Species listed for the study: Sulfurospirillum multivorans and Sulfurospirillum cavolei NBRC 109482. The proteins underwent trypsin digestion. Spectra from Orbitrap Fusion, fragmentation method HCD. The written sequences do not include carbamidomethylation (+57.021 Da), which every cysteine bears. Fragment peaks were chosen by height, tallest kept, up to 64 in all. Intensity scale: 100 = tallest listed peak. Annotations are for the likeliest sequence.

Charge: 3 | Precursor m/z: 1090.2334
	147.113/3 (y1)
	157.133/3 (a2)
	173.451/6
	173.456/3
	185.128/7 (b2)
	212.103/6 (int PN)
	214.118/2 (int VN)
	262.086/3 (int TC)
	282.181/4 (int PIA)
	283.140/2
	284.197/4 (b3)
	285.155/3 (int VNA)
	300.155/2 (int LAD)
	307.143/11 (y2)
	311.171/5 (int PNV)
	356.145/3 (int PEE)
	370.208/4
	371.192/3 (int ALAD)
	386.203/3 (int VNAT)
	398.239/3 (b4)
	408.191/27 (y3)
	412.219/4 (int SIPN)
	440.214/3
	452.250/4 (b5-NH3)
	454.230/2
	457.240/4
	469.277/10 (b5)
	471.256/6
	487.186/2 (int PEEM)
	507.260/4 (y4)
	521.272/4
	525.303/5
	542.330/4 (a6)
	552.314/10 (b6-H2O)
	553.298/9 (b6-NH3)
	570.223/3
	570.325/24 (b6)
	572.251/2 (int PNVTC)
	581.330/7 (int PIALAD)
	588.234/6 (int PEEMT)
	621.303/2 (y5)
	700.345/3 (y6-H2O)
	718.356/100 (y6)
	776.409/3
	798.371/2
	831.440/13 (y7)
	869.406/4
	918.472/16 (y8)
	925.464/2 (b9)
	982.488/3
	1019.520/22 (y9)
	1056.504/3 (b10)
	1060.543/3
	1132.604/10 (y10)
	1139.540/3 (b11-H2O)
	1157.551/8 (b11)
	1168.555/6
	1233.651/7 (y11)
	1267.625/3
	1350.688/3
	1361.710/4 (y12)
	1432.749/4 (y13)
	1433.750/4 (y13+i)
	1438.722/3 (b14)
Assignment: AIVNATPEEMTPIALADVAQTLTSIPNVTCK [99%]
Matched intensity: 85%
From protein: Probable cytosol aminopeptidase (pepA, A0AA86AL99)
Location: 169-199
Protein's organism: Sulfurospirillum multivorans
Precursor neutral mass: 3267.678 Da